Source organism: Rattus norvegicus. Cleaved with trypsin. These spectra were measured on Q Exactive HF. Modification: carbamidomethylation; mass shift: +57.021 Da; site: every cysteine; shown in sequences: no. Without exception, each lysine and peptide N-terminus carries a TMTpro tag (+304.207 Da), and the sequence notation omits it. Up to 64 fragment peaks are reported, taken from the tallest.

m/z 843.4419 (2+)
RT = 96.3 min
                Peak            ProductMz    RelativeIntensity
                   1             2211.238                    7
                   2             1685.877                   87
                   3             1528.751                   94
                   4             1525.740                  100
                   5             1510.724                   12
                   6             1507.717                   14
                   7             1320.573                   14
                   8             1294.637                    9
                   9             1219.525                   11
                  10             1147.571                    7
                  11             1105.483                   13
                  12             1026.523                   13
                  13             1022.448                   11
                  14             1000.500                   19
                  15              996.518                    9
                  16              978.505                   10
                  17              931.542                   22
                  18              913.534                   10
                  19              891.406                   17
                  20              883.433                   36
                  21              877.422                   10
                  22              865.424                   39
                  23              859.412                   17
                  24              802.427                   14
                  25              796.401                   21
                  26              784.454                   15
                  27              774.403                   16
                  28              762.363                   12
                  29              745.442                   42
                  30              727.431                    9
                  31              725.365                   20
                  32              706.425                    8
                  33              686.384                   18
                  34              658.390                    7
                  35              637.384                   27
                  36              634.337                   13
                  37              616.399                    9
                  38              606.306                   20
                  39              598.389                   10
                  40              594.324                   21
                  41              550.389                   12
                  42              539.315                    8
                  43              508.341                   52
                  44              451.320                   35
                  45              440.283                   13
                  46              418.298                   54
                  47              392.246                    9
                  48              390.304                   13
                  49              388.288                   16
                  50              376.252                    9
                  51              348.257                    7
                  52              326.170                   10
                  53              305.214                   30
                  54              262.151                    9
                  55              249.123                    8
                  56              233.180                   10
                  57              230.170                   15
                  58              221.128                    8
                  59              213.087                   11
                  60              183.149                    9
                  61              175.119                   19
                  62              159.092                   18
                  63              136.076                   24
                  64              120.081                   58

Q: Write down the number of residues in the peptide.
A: Number of residues: 10.

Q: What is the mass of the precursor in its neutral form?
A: From (m/z − 1.00728) × 2 we get 1684.869 Da.

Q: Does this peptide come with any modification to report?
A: None to report.

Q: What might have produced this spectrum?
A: SFFPENWLWR
Confidence: firm

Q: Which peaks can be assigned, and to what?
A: 120.081 [Imm-F], 159.092 [Imm-W], 175.119 [y1], 305.214 [whole tag], 392.246 [b1], 539.315 [b2], 658.390 [a3], 686.384 [b3], 774.403 [y5], 1000.500 [y7], 1026.523 [b6], 1147.571 [y8], 1294.637 [y9], 1685.877 [prec]